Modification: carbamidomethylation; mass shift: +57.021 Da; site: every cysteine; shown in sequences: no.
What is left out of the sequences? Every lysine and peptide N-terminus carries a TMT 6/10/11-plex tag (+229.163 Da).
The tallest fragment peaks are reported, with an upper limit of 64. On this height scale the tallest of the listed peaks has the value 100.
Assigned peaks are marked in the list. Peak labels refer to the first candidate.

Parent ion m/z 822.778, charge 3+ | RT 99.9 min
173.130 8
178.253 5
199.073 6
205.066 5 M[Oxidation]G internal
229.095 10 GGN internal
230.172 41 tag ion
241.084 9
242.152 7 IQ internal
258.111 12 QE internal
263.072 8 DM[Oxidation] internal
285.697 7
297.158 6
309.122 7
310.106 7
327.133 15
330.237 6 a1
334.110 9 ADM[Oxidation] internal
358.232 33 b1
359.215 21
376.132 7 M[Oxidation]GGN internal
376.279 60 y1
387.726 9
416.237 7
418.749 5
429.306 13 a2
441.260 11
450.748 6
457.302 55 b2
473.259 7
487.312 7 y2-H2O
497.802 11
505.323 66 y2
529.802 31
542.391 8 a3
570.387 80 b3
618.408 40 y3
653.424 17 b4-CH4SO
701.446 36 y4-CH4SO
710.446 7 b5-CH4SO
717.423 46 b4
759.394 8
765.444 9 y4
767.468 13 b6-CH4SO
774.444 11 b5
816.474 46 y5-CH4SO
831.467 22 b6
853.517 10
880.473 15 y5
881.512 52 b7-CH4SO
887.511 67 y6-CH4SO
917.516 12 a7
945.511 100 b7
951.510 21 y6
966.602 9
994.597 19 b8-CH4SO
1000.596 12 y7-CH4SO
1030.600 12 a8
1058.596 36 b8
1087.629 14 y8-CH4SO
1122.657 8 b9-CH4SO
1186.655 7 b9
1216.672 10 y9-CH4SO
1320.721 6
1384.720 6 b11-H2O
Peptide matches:
1. QVLM[Oxidation]GGNIQESIADM[Oxidation]LEK: 99%
Mods: oxidation on M4 and oxidation on M15
Protein: Protein translocase subunit SecA (secA, Q24MT3)
Location: 615-632
Species: Desulfitobacterium hafniense
Neutral mass: 2465.312 Da

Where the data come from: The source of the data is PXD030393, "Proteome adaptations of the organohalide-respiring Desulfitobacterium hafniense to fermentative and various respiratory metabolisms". The sample under study is from Desulfitobacterium hafniense DCB-2. Conditions of this sample: strain: DCB-2; material: cells; extract: OFF-Gel peptide fraction; fraction: 01. For digestion, trypsin was used. The instrument in this experiment was Orbitrap Fusion Lumos; ions were fragmented by HCD.